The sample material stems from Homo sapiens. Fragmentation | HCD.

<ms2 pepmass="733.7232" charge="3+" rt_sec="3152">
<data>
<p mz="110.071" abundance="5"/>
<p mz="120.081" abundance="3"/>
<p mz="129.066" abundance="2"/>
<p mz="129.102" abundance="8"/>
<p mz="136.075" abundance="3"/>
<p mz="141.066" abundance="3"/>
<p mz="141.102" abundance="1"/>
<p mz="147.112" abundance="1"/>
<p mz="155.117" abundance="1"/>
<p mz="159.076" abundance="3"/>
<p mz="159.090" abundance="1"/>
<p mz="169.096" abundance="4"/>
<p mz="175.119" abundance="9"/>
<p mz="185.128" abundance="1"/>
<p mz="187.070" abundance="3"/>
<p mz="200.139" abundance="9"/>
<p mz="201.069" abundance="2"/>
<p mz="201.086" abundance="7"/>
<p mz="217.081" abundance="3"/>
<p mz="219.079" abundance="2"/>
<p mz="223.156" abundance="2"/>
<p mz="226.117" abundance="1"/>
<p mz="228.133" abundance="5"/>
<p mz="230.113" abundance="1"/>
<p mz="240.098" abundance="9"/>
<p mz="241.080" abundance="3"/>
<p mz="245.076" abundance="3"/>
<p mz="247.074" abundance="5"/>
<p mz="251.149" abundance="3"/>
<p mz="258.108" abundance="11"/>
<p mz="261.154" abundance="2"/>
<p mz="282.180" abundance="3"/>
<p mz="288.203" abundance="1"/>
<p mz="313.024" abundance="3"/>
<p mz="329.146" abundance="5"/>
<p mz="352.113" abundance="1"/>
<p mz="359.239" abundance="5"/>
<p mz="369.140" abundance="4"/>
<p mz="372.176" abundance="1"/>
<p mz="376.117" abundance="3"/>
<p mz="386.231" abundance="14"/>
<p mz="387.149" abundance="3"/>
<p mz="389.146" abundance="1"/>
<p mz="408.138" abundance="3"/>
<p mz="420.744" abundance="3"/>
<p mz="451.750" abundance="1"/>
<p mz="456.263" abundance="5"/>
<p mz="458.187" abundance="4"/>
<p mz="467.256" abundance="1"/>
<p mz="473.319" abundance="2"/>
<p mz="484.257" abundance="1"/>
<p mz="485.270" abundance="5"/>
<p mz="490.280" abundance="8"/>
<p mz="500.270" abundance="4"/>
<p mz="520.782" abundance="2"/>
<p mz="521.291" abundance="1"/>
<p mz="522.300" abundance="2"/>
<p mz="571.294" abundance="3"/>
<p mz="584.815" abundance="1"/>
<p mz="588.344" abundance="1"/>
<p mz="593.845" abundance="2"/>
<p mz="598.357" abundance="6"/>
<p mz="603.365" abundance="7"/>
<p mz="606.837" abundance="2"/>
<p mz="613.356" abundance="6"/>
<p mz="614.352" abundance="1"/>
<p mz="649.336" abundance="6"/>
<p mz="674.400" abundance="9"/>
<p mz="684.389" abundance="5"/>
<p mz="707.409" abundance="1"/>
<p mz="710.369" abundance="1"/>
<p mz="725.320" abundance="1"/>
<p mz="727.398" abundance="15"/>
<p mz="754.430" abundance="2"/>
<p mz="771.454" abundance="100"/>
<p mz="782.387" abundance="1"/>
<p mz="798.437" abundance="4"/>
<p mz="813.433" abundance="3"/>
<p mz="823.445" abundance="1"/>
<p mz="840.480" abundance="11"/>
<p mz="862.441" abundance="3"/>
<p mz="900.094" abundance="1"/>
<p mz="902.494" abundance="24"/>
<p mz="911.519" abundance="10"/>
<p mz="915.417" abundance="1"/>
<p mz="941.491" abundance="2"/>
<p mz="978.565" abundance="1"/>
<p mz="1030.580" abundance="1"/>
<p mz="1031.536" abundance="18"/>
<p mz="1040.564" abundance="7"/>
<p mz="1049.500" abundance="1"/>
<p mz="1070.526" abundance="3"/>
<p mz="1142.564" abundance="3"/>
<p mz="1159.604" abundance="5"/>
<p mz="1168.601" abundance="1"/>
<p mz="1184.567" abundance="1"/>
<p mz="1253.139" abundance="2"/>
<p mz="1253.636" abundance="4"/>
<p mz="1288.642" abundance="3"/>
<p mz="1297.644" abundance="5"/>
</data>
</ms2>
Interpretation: (+43.01)-RREIEIAEQEMPALMALR, highly likely, 90%
Elemental formula: C92H159N29O29S2; Calculated mass: 2198.1300 Da; Error: +8.1 ppm; Matched intensity: 69%; Bonds covered: 13 of 17; Source protein: Adenosylhomocysteinase 3 (AHCYL2, Q96HN2); Protein positions: 198-215; Residues whose order the peaks leave open: R1-E5
Annotated peaks: int(PA-CO) 141.102; int(PA) 169.096; y1 175.119; int(IA) 185.128; int(AE) 201.086; int(EQ-CO) 230.113; int(EQ-H2O) 240.098; int(EQ) 258.108; int(PAL) 282.180; y2 288.203; int(AEQ) 329.146; y3 359.239; int(EQE-H2O) 369.140; int(EIE) 372.176; y7²⁺ 386.231; int(EQE) 387.149; int(QEM) 389.146; b6²⁺ 420.744; y8²⁺ 451.750; b7²⁺ 456.263; int(AEQE) 458.187; b3-H2O 467.256; int(PALMA) 484.257; y4 490.280; b8²⁺ 520.782; y10-H2O²⁺ 571.294; b9²⁺ 584.815; y5 603.365; b10²⁺ 649.336; y6 674.400; b5-NH3 710.369; b5 727.398; y7-NH3 754.430; y7 771.454; b6-NH3 823.445; b6 840.480; y8 902.494; b7 911.519; y9 1031.536; b8 1040.564; y10-NH3 1142.564; y10 1159.604; b9 1168.601; y11 1288.642; b10 1297.644